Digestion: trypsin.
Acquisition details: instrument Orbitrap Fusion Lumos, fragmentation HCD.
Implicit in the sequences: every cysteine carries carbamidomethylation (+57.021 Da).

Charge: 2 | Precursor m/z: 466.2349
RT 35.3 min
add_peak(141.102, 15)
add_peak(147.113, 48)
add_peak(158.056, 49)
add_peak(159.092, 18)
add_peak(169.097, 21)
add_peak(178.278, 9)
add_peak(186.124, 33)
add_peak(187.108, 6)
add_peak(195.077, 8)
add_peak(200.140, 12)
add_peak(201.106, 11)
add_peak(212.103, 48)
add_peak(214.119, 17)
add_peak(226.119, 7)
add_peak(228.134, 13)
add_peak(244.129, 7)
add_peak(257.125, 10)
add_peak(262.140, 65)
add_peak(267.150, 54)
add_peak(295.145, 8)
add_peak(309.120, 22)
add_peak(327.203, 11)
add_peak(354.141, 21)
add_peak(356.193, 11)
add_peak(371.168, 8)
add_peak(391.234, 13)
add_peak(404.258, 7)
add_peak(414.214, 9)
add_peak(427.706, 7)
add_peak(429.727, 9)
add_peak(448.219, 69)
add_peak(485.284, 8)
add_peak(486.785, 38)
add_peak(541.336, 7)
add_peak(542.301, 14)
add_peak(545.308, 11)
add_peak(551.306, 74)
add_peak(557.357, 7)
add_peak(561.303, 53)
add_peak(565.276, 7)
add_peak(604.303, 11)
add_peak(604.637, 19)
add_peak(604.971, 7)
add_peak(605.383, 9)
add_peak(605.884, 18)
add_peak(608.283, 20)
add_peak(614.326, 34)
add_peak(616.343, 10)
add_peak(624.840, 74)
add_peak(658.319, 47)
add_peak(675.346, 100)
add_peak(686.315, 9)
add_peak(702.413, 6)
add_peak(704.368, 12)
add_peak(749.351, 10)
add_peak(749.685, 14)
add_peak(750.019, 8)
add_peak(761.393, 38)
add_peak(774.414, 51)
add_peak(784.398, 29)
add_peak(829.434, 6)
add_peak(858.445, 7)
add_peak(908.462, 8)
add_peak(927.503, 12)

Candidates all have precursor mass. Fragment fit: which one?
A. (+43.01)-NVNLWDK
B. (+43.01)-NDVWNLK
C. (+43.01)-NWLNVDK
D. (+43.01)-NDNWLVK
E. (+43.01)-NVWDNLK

Candidate A: (+43.01)-NVNLWDK.

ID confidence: 0.90
Peaks accounted for: 675.346 -> y5, 448.219 -> y3, 262.140 -> y2, 561.303 -> y4, 774.414 -> y6, 158.056 -> b1, 147.113 -> y1, 658.319 -> y5-17, 354.141 -> b3-17, 159.092 -> imm W, 327.203 -> internal VNL, 257.125 -> b2, 414.214 -> internal NLW, 371.168 -> b3, 244.129 -> y2-18